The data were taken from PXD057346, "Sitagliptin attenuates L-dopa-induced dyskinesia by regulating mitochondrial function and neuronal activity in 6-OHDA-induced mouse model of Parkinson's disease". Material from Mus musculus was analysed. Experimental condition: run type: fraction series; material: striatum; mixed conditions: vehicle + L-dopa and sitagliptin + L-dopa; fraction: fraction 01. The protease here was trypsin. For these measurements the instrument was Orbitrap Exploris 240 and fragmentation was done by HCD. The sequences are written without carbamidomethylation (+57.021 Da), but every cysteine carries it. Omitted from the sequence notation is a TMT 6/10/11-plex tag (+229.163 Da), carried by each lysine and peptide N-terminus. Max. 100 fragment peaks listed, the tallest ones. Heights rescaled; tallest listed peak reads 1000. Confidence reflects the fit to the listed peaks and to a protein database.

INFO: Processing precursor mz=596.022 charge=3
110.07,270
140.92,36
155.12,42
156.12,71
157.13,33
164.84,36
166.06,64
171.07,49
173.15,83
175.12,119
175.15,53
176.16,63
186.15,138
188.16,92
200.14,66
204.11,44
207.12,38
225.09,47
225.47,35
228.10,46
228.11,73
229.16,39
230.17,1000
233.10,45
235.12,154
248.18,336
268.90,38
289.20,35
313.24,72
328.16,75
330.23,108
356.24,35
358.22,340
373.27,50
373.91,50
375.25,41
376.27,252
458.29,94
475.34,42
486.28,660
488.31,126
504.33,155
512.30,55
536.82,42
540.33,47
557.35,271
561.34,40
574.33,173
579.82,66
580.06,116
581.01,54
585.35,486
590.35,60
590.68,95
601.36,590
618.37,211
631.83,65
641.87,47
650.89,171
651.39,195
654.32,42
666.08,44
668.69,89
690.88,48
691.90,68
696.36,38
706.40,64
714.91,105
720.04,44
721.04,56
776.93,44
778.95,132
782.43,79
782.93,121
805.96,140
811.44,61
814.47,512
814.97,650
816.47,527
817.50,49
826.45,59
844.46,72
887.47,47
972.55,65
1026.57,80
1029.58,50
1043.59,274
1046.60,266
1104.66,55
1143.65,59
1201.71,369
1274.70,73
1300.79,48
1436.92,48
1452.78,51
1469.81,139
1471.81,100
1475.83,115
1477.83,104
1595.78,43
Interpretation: QQVPEKNQK - almost certain, 99%
Modifications: only the fixed ones | Elemental formula: C70[13C]12H139N18[15N]3O22 | Bond coverage: 8 of 8 | From protein: Ras-related protein M-Ras (Mras, O08989) | Residues: 177-185 | Taxon: Mus musculus | Measured neutral mass: 1785.044 Da
Peak identities: 230.17 = tag ion | 486.28 = b2 | 601.36 = y6 2+ | 585.35 = b3 | 1201.71 = y6 | 358.22 = b1 | 557.35 = a3 | 376.27 = y1 | 618.37 = y3 | 651.39 = y7 2+ isotope | 650.89 = y7 2+ | 504.33 = y2 | 488.31 = y4 2+ | 330.23 = a1 | 590.68 = precursor-NH3 3+ isotope | 458.29 = a2 | 811.44 = b5 | 590.35 = precursor-NH3 3+ | 826.45 = internal PEKNQ | 1104.66 = y5 | 1300.79 = y7 | 641.87 = b7 2+